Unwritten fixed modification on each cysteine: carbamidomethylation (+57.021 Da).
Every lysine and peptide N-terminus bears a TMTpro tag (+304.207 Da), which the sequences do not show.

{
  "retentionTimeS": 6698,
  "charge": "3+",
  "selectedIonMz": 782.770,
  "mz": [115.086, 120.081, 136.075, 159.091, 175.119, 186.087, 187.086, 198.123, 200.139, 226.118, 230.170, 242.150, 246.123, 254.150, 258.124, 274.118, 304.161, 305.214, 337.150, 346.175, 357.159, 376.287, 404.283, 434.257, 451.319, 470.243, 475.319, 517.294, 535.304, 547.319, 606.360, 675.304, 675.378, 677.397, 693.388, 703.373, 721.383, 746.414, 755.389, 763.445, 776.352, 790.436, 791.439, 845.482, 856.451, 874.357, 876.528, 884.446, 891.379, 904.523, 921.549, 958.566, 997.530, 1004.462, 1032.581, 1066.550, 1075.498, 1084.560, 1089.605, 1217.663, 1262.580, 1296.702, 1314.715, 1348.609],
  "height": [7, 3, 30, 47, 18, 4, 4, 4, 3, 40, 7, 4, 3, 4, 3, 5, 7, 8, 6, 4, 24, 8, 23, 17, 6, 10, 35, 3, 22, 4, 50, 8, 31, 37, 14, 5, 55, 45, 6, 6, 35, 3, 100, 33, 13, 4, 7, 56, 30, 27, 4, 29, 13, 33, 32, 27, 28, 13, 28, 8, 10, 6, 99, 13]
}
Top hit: VAMANIQPQMLVAGATSIAR (firm)
Modifications: only the fixed ones; Calculated mass: 2345.2884 Da; Matched intensity: 57%; Backbone bonds with an ion: 15 of 19; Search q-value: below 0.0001; From protein: Vinculin (Vcl, Q64727); Precursor neutral mass: 2345.288 Da
Peaks accounted for: {"y1": 175.119, "internal AN": 186.087, "internal QP-CO": 198.123, "internal QP": 226.118, "internal IQ": 242.150, "cleaved tag": 305.214, "internal PQM": 357.159, "a1": 376.287, "b1": 404.283, "internal PQML": 470.243, "b2": 475.319, "y5": 547.319, "b3": 606.360, "y7": 675.378, "b4": 677.397, "y8": 746.414, "a5": 763.445, "b5": 791.439, "y9": 845.482, "a6": 876.528, "b6": 904.523, "y10": 958.566, "b7": 1032.581, "y11": 1089.605, "y12": 1217.663, "y13-H2O": 1296.702, "y13": 1314.715}

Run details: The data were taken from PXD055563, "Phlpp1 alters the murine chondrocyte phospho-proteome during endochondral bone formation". This one is from Mus musculus. Experimental condition: material: chondrocytes; extract: total protein (unenriched); fraction: 05. Digestion enzyme: trypsin. Acquired on Orbitrap Fusion Lumos.